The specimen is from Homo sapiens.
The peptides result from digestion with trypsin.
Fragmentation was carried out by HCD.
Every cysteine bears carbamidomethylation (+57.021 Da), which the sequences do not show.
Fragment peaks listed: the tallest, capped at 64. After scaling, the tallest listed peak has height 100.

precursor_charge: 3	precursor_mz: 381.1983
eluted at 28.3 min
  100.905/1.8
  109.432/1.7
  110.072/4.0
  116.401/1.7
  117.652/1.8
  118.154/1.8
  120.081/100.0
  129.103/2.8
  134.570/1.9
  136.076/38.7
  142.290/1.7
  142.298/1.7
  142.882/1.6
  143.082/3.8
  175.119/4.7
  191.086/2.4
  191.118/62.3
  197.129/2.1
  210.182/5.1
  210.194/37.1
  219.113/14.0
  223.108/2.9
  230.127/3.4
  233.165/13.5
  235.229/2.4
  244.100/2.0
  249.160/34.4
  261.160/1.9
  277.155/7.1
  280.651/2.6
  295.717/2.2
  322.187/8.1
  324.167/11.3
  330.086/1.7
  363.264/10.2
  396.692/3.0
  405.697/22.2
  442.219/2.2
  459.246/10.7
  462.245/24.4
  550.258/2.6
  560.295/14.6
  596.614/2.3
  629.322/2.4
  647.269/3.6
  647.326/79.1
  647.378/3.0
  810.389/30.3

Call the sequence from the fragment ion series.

The 3+ precursor at m/z 381.1983 corresponds to a neutral mass of 1140.573 Da.

y ladder, read from the C-terminal end, beginning with water plus a proton (19.018):
y1 175.119: +156.101 = R
y2 322.187: +147.068 = F
y3 459.246: +137.059 = H
y4 560.295: +101.049 = T
y5 647.326: +87.031 = S
y6 810.389: +163.063 = Y
MH+ minus the last y ion: 331.19 = a stretch of undetermined residues

That gives [331.19]YSTHFR; these steps do not settle the rest.

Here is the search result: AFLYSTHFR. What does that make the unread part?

AFL weighs 331.190, for the gap of 331.19.
The peptide's calculated mass is 1140.572 Da.

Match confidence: 99%
Peak identities: immonium H at 110.072, immonium F at 120.081, immonium Y at 136.076, y1 at 175.119, a2 at 191.118, b2 at 219.113, y3²⁺ at 230.127, internal FL-CO at 233.165, internal LY-CO at 249.160, internal FL at 261.160, internal LY at 277.155, y4²⁺ at 280.651, y2 at 322.187, y5²⁺ at 324.167, y6-H2O²⁺ at 396.692, y6²⁺ at 405.697, y3-NH3 at 442.219, y3 at 459.246, y7²⁺ at 462.245, y4 at 560.295, y5-H2O at 629.322, y5 at 647.326, y6 at 810.389